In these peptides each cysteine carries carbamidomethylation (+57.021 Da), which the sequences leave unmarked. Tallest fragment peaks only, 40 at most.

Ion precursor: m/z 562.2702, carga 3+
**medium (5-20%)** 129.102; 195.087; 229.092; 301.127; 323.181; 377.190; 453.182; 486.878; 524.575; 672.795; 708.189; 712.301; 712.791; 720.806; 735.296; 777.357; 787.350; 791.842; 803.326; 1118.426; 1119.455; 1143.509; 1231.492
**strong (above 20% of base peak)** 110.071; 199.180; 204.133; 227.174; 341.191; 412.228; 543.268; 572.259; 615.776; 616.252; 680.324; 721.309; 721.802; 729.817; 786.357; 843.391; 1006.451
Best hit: LLNNSHYYHMAHGK
Confidence: firm, 99%
Mods: none
Calculated monoisotopic mass: 1683.7940 Da
Precursor error: -3.1 ppm
From protein: Dihydrolipoyl dehydrogenase, mitochondrial (DLD, P09622)
Residues: 91-104
Taxon: Homo sapiens
Neutral mass: 1683.789 Da
What each peak is: 199.180 = a2 | 729.817 = y12++ | 110.071 = imm H | 786.357 = y13++ | 721.309 = y12-NH3++ | 341.191 = y3 | 1006.451 = y8 | 843.391 = y7 | 227.174 = b2 | 412.228 = y4 | 204.133 = y2 | 543.268 = y5 | 615.776 = y10++ | 572.259 = y9++ | 680.324 = y6 | 720.806 = y12-H2O++ | 229.092 = int. NN | 672.795 = y11++ | 1143.509 = y9 | 195.087 = int. HG | 524.575 = y13+++ | 129.102 = y1-H2O | 453.182 = int. NNSH | 777.357 = y13-H2O++ | 486.878 = y12+++ | 323.181 = y3-H2O | 301.127 = int. HY

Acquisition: In terms of species, the sample is from Homo sapiens. Which fragmentation method? HCD.